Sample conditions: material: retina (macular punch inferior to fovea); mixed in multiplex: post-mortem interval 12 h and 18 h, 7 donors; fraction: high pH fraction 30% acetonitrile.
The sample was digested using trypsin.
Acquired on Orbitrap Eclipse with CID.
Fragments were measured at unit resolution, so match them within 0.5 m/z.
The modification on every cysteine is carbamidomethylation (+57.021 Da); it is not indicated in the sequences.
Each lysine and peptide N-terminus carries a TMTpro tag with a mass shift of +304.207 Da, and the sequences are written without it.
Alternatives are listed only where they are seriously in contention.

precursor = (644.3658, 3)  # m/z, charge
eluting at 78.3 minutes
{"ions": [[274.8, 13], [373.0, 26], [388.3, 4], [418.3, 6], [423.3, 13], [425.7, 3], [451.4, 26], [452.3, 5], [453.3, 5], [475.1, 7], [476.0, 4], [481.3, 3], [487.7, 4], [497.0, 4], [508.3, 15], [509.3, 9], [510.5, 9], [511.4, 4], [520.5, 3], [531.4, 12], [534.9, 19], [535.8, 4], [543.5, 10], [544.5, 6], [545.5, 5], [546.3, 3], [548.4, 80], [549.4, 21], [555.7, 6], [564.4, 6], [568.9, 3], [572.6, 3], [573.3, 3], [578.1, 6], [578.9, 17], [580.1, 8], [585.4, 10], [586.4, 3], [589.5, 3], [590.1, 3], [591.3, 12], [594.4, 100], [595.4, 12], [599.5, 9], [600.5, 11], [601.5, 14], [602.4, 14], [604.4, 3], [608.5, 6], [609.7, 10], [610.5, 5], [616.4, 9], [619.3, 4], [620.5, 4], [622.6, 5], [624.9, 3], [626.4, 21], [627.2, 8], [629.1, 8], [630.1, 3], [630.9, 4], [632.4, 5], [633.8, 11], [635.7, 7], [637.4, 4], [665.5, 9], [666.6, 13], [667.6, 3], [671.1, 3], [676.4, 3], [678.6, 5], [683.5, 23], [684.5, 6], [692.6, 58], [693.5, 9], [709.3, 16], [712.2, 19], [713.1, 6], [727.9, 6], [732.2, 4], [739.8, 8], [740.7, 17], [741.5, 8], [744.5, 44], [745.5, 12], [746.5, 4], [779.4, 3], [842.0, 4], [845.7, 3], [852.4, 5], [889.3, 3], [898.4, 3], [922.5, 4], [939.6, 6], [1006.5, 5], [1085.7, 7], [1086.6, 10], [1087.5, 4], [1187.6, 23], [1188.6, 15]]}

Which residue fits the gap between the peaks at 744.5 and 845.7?
A difference of 101.2 is observed; it matches threonine (T), residue mass 101.0.

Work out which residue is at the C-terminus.
K, lysine.

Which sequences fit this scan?
DFGDLSFTPVPK - 0.99

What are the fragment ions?
451.4: y1 +K
548.4: y2 +P
274.8: y2^2+
744.5: y4 +PV
373.0: y4^2+
845.7: y5 +T
423.3: y5^2+
852.4: b5
939.6: b6 +S
1086.6: b7 +F
1187.6: b8 +T
594.4: b8^2+
692.6: b10^2+ +PV
534.9: b7-H2O^2+
585.4: b8-H2O^2+
633.8: b9-H2O^2+
531.4: y2-NH3 or y7-H2O^2+
452.3: y1 isotope
549.4: y2 isotope
745.5: y4 isotope
1087.5: b7 isotope
1188.6: b8 isotope

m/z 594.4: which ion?
The m/z 594.4 peak is b8^2+, meaning the first 8 residues (DFGDLSFT), charge 2+.

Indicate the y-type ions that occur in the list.
y1, y2, y4 and y5.